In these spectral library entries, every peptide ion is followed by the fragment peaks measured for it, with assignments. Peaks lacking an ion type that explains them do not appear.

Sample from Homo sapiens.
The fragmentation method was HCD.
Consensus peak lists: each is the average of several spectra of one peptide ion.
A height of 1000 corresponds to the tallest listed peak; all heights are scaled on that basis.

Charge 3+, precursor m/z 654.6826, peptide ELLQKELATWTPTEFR
649.331   1000 [y5]
159.092   334 [immonium W]
750.379   291 [y6]
325.169   278 [y5++]
215.139   166 [a2]
322.188   141 [y2]
552.278   128 [y4]
936.459   122 [y7]
243.134   110 [b2]
120.081   104 [immonium F]
1026.586   73 [b9]
175.119   71 [y1]
1008.578   58 [b9-H2O]
1037.506   58 [y8]
288.135   55 [internal TW]
260.140   52 [internal TW-CO]
723.405   50 [b6-H2O]
375.693   49 [y6++]
925.538   46 [b8]
242.150   45 [internal LQ]
632.304   42 [y5-NH3]
741.414   42 [b6]
1108.547   40 [y9]
451.232   40 [y3]
854.500   39 [b7]
ID confidence: high

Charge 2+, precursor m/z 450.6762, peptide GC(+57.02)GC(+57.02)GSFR
683.294   1000 [y6]
466.241   337 [y4]
218.060   213 [b2]
626.272   188 [y5]
175.119   117 [y1]
190.065   117 [a2]
409.220   58 [y3]
133.043   55 [immonium C(cam)]
666.268   47 [y6-NH3]
305.161   46 [y2-NH3]
322.188   45 [y2]
275.081   40 [b3]
422.668   32 [y7++ isotope]
422.166   31 [y7++]
120.081   30 [immonium F]
158.093   30 [y1-NH3]
313.639   23 [y5++]
609.246   20 [y5-NH3]
665.282   16 [y6-H2O]
ID confidence: high

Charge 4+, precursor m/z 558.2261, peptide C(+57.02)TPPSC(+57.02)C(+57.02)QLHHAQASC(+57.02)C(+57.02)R
656.942   1000 [y16+++]
234.091   401 [a2]
624.591   391 [y15+++]
852.348   293 [y7]
936.382   216 [y15++]
653.251   209 [y5]
133.043   208 [a1]
781.310   197 [y6]
262.086   195 [b2]
110.072   192 [immonium H]
582.214   152 [y4]
563.736   131 [y9++]
989.406   131 [y8]
887.856   129 [y14++]
844.343   108 [y13++]
335.151   94 [y2]
175.119   89 [y1]
495.177   67 [y3]
492.957   64 [y16++++]
493.209   60 [y16++++ isotope]
ID confidence: high

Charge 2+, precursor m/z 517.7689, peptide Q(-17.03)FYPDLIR
613.368   1000 [y5]
136.076   841 [immonium Y]
307.188   573 [y5++]
401.288   218 [y3]
175.119   127 [y1]
288.203   80 [y2]
213.087   79 [internal PD]
231.113   72 [a2]
776.432   48 [y6]
326.172   47 [internal PDL]
388.719   40 [y6++]
120.081   35 [immonium F]
185.092   27 [internal PD-CO]
596.341   26 [y5-NH3]
259.108   21 [b2]
271.177   20 [y2-NH3]
422.171   15 [b3]
394.177   15 [a3]
298.180   15 [y5-H2O++]
158.093   12 [y1-NH3]
595.359   11 [y5-H2O]
439.256   11 [internal PDLI]
ID confidence: high

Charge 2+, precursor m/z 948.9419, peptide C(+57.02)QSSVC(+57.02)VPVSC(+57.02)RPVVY
1076.556   1000 [y9]
289.096   326 [b2]
1335.655   267 [y11]
376.129   162 [b3]
445.150   160 [b4-H2O]
880.435   143 [y7]
544.218   134 [b5-H2O]
1175.625   124 [y10]
133.043   98 [a1]
272.070   61 [b2-NH3]
1434.721   57 [y12]
1608.786   56 [y14]
463.160   53 [b4]
704.249   49 [b6-H2O]
562.229   48 [b5]
358.118   43 [b3-H2O]
1521.758   41 [y13]
600.293   41 [internal PVSC(+57.02)R]
260.106   39 [internal VC(+57.02)]
803.317   36 [b7-H2O]
793.402   35 [y6]
534.235   34 [a5]
633.371   33 [y5]
722.260   32 [b6]
434.170   28 [internal SSVC(+57.02)]
ID confidence: high